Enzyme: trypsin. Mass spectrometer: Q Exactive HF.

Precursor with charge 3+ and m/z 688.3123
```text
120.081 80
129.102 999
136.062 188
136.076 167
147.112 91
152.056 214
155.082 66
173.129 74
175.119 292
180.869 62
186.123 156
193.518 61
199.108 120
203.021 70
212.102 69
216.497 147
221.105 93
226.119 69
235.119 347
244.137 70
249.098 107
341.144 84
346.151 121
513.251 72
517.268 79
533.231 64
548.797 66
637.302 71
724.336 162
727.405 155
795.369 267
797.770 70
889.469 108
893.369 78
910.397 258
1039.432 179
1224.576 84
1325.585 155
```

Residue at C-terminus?
Arginine (R).

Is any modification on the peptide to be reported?
Yes, list oxidation on M5.

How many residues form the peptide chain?
18 amino acid residues.

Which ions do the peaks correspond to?
y1 +R 175.119
y5 637.302
y6 +S 724.336
y7 +A 795.369
y8 +D 910.397
y9 +E 1039.432
y11 +GK 1224.576
y12 +T 1325.585
b2 +HP 235.119
y8-17 893.369
b3-18 346.151
PEN internal 341.144
Imm-Y 136.076

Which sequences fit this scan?
HPENM(ox)ITGKEDASNNYAR
Estimated confidence: confident, 99%

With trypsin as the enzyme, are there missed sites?
1 missed: after K9.

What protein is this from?
Cytoskeletal adapter protein sagA (ABL_00339, A0A100I2Z4, Aspergillus niger), residues 109 to 126; the same sequence is also encoded elsewhere (other genes: 5).